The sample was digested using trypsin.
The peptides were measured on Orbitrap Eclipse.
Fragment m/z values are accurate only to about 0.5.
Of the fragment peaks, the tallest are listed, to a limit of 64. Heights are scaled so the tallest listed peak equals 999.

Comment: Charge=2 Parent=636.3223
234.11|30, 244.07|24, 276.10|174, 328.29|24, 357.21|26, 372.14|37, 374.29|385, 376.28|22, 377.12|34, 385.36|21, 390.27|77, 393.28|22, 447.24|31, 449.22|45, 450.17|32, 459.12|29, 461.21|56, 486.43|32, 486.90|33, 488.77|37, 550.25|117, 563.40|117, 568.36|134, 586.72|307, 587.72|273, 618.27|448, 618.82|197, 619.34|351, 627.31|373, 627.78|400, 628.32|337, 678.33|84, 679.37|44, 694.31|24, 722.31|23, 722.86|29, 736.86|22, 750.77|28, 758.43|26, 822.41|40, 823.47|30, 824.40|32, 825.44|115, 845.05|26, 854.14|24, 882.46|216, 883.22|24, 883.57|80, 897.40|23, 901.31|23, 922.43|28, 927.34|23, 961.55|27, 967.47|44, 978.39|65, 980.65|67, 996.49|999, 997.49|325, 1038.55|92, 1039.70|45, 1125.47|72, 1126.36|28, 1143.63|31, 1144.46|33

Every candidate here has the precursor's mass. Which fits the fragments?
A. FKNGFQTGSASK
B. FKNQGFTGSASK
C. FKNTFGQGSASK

A, that is, FKNGFQTGSASK.

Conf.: 99%
Fragment matches:
234.11,y2
276.10,b2
372.14,b3-H2O
390.27,b3
447.24,b4
449.22,y5
550.25,y6
627.78,precursor-H2O^2
678.33,y7
679.37,y7+i
722.31,b6
823.47,b7
825.44,y8
882.46,y9
967.47,b9
978.39,y10-H2O
996.49,y10
997.49,y10+i
1038.55,b10
1039.70,b10+i
1125.47,b11
1126.36,b11+i